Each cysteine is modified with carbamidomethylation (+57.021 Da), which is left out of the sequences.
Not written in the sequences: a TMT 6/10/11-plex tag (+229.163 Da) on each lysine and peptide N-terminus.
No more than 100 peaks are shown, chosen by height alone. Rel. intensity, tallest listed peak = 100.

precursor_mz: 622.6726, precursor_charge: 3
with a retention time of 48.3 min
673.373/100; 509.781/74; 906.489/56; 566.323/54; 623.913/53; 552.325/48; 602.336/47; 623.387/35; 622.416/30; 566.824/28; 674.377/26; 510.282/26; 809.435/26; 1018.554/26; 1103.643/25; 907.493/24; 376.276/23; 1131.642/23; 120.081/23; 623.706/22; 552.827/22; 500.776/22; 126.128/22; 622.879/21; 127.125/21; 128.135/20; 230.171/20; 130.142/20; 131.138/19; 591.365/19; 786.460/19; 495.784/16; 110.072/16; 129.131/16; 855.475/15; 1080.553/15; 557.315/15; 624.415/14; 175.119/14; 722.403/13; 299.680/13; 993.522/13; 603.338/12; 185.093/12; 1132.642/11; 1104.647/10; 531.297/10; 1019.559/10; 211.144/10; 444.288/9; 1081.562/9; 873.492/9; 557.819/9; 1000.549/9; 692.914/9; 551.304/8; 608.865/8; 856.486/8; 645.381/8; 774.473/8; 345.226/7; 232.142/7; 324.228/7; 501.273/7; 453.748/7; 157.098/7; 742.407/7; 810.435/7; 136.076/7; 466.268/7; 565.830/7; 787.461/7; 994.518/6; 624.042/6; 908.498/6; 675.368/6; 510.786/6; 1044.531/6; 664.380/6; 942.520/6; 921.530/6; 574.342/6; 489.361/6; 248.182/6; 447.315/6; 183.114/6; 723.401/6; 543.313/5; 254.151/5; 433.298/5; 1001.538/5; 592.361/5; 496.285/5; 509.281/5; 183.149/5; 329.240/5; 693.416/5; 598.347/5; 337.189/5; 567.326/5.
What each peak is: y1 +R (175.119), y2 +G (232.142), y3 +L (345.226), y5 +FV (591.365), y6 +M (722.403), y7 +S (809.435), y8 +P (906.489), y8++ (453.748), y9 +S (993.522), y10 +S (1080.553), b1 +V (329.240), b3 +DS (531.297), b4 +A (602.336), b5 +A (673.373), b6 +L (786.460), b7 +S (873.492), y5-NH3 (574.342), b7-H2O (855.475), b8-H2O (942.520), a5 (645.381), imm F (120.081), whole tag (230.171), reporter ion (126.128), reporter ion (127.125), reporter ion (128.135), reporter ion (129.131), reporter ion (130.142), reporter ion (131.138), b4 M+1 (603.338), b5 M+1 (674.377), y6 M+1 (723.401), b6 M+1 (787.461), y7 M+1 (810.435), b7-H2O M+1 (856.486), y8 M+1 (907.493), y8 M+2 (908.498), y9 M+1 (994.518), y10 M+1 (1081.562)
Likeliest peptide: VDSAALSSPSMFVLGR (prob. 99%)
Elemental formula: C79[13C]4H137N20[15N]O25S; Monoisotopic mass: 1864.9920 Da; Precursor error: +2.1 ppm; Intensity explained: 43%; Bond coverage: 13 of 15; From protein: Nuclear pore complex protein Nup153 (Nup153, P49791); Residues: 1080-1095; Species: Rattus norvegicus

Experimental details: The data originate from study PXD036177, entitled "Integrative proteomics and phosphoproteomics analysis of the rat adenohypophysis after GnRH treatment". This sample is of Rattus norvegicus origin. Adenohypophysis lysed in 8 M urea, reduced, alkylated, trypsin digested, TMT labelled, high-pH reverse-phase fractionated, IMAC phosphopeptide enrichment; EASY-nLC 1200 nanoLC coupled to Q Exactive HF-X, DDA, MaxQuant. Recorded for this sample: material: adenohypophysis; multiplexed conditions: negative control and GnRH (gonadorelin) treated. Enzyme: trypsin. Fragmentation by HCD.